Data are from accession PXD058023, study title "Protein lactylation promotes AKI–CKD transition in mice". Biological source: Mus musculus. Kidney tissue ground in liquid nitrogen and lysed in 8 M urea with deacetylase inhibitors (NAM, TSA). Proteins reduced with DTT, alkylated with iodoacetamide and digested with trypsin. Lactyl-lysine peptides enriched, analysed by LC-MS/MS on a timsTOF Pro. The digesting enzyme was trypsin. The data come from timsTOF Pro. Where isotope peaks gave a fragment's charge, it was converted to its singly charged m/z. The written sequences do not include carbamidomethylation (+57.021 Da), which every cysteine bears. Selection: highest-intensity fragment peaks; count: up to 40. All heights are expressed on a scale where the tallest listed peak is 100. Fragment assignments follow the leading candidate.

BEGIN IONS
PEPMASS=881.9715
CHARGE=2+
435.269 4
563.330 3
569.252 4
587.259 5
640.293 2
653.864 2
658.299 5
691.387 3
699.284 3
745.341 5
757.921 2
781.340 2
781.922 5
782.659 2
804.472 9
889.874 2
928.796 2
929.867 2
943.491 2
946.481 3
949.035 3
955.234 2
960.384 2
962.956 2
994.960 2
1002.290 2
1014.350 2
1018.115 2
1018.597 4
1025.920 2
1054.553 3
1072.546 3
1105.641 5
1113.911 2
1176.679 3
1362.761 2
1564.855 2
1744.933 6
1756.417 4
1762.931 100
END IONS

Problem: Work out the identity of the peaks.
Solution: 435.269 (y3), 563.330 (y4), 569.252 (b6-H2O), 587.259 (b6), 640.293 (b7-H2O), 658.299 (b7), 691.387 (y5), 745.341 (b8), 781.922 (y13²⁺), 804.472 (y6), 1018.597 (y7), 1054.553 (b10-H2O), 1072.546 (b10), 1105.641 (y8), 1176.679 (y9), 1362.761 (y11), 1762.931 (parent)

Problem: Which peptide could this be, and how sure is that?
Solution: EASLGEASK[hydroxyisobutyryl]LQQFLR, 0.90

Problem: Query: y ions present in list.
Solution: y3, y4, y5, y6, y7, y8, y9, y11 and y13.

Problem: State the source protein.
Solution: Spectrin beta chain, non-erythrocytic 1 (Sptbn1, Q62261), residues 1055 to 1069.

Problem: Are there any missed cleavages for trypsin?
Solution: Missed cleavages: none.